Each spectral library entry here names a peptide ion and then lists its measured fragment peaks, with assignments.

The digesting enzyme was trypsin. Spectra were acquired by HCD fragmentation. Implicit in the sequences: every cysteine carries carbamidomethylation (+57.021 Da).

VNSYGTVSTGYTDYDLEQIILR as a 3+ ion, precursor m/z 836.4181
	m/z 173.129 intensidad 11 "int. TV-CO"
	m/z 175.119 intensidad 59 "y1"
	m/z 185.166 intensidad 10
	m/z 193.097 intensidad 38 "int. YG-CO"
	m/z 199.109 intensidad 10
	m/z 199.181 intensidad 10
	m/z 201.124 intensidad 17 "int. TV"
	m/z 213.160 intensidad 13
	m/z 214.120 intensidad 28 "b2"
	m/z 217.082 intensidad 12 "int. TD"
	m/z 221.093 intensidad 26 "int. YG"
	m/z 227.103 intensidad 21
	m/z 228.099 intensidad 15
	m/z 240.098 intensidad 11 "int. EQ-H2O"
	m/z 251.103 intensidad 16 "int. SY"
	m/z 258.110 intensidad 15 "int. EQ"
	m/z 262.152 intensidad 43
	m/z 279.099 intensidad 11 "int. DY"
	m/z 283.141 intensidad 12 "b3-H2O"
	m/z 288.204 intensidad 60 "y2"
	m/z 290.115 intensidad 58 "int. SYG-H2O"
	m/z 301.153 intensidad 19 "b3"
	m/z 302.114 intensidad 15
	m/z 308.125 intensidad 59 "int. SYG"
	m/z 359.135 intensidad 29
	m/z 371.193 intensidad 11 "int. LEQ"
	m/z 375.200 intensidad 11
	m/z 391.167 intensidad 15
	m/z 401.290 intensidad 49 "y3"
	m/z 403.198 intensidad 18
	m/z 414.164 intensidad 13
	m/z 446.209 intensidad 11 "b4-H2O"
	m/z 513.304 intensidad 23
	m/z 514.375 intensidad 27 "y4"
	m/z 573.235 intensidad 13
	m/z 587.251 intensidad 11
	m/z 604.276 intensidad 23 "b6-H2O"
	m/z 605.265 intensidad 10 "b6-NH3"
	m/z 626.354 intensidad 21
	m/z 642.432 intensidad 69 "y5"
	m/z 678.384 intensidad 11
	m/z 686.319 intensidad 11
	m/z 703.340 intensidad 20 "b7-H2O"
	m/z 704.332 intensidad 14 "b7-NH3"
	m/z 771.475 intensidad 87 "y6"
	m/z 780.445 intensidad 10
	m/z 884.557 intensidad 61 "y7"
	m/z 947.557 intensidad 10
	m/z 958.010 intensidad 45
	m/z 999.589 intensidad 78 "y8"
	m/z 1001.577 intensidad 13
	m/z 1009.043 intensidad 12
	m/z 1009.537 intensidad 18
	m/z 1025.605 intensidad 40
	m/z 1026.605 intensidad 45
	m/z 1040.053 intensidad 13
	m/z 1083.557 intensidad 13
	m/z 1162.655 intensidad 42 "y9"
	m/z 1185.574 intensidad 19
	m/z 1251.700 intensidad 100
	m/z 1277.680 intensidad 48 "y10"
	m/z 1278.667 intensidad 31
	m/z 1348.668 intensidad 13
	m/z 1378.734 intensidad 34 "y11"
Confidence: 0.99